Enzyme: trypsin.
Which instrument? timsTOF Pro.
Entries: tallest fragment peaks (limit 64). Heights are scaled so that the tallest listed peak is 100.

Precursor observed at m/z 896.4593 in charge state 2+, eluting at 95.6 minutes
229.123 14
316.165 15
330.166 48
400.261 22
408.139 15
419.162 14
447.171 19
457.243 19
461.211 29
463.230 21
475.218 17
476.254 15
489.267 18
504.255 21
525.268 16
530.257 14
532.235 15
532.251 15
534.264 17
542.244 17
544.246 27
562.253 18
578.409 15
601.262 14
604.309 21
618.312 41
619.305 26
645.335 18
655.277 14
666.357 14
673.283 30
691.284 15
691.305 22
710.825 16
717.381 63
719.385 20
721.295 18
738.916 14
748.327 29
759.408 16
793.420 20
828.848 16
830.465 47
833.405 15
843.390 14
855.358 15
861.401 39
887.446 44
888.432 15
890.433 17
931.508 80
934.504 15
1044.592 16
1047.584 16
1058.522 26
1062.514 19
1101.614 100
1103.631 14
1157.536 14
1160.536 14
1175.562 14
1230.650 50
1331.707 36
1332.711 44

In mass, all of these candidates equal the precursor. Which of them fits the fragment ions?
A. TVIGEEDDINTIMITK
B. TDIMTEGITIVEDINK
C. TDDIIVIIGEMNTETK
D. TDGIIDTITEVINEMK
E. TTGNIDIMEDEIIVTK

Best fit: B

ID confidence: 99%
What each peak is: y10 (1101.614); y8 (931.508); y6 (717.381); y11 (1230.650); b3 (330.166); y7 (830.465); p-H2O^2 (887.446); y12 iso1 (1332.711); y5 (618.312); b8 (861.401); y12 (1331.707); b6-H2O (673.283); b4 (461.211); b7 (748.327); b5-H2O (544.246); b6 (691.305); y4 (489.267); b5 (562.253); y9 (1044.592); a8 (833.405); int MTEG (419.162); y12^2 (666.357); b8-H2O (843.390)